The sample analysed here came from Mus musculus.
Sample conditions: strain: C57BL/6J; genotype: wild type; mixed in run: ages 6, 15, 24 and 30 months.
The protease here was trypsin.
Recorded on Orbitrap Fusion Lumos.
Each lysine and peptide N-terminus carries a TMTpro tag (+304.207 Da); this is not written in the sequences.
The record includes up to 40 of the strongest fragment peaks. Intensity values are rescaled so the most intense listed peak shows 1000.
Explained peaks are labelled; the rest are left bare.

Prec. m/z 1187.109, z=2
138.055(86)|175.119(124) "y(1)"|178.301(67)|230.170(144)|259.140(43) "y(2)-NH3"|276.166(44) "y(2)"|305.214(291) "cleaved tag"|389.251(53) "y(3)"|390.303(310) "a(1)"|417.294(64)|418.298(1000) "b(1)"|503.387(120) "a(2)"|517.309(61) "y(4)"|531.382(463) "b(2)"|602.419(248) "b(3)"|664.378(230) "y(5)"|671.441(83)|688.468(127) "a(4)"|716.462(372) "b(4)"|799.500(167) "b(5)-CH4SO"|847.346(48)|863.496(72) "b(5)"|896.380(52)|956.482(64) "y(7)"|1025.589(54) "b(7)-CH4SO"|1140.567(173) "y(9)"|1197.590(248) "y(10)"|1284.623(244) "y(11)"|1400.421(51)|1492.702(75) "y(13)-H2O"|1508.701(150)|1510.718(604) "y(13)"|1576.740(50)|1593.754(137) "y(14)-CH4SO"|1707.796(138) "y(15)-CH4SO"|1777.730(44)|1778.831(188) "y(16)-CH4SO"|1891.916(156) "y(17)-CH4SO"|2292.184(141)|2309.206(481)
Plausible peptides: {"LIANM[Oxidation]PESGPSYEFQLTR": 0.99}
Share of listed intensity explained: 80% | Cleavages seen: 14 of 17 | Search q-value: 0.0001 | Source protein: ERO1-like protein alpha (Ero1a, Q8R180) | Species: Mus musculus | Observed mass: 2372.203 Da | Order taken from the database: P6-E7, P10-S11, Y12-E13